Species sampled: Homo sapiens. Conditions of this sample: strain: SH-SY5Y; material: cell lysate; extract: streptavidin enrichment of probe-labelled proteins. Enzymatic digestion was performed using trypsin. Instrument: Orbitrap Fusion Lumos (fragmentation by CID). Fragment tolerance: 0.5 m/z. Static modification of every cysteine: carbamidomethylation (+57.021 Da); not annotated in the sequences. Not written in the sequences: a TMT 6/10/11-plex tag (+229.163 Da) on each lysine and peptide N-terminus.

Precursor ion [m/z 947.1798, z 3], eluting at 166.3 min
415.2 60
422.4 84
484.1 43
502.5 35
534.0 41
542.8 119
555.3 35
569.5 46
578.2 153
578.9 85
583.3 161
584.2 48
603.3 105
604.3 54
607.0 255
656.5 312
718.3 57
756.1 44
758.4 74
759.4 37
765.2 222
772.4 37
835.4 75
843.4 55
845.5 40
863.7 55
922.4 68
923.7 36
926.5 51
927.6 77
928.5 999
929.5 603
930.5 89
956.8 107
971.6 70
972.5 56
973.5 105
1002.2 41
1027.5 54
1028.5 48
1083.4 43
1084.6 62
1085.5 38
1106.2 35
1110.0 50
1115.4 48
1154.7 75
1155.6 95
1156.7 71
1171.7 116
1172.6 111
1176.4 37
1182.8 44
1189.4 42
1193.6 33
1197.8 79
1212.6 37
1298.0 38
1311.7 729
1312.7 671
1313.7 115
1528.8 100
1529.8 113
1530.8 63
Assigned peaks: 603.3 y5; 718.3 y6 +D; 928.5 y8 +PL; 1027.5 y9 +V; 1171.7 y11 +GS; 1528.8 y14 +PFL; 765.2 y14++; 772.4 b6; 843.4 b7 +A; 422.4 b7++; 971.6 b8 +Q; 1084.6 b9 +L; 542.8 b9++; 578.2 b10++ +A; 1212.6 b11 +G; 607.0 b11++; 1311.7 b12 +V; 656.5 b12++; 863.7 b16++; 956.8 b18++ +SV; 1155.6 b10 or y22++; 604.3 y5 isotope; 929.5 y8 isotope; 972.5 b8 isotope; 1085.5 b9 isotope; 1312.7 b12 isotope; 1529.8 y14 isotope
Shortlist:
1) GGGEELAQLAGVPFLGSVPLDPALM(ox)R (probable, 90%)
Modified residues: oxidation on M25; Calculated monoisotopic mass: 2838.5153 Da; Precursor error: +0.8 ppm; Intensity explained: 71%; Backbone bonds with an ion: 13 of 25; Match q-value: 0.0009; Protein: Cytosolic Fe-S cluster assembly factor NUBP2 (NUBP2, Q9Y5Y2); Position in protein: 209-234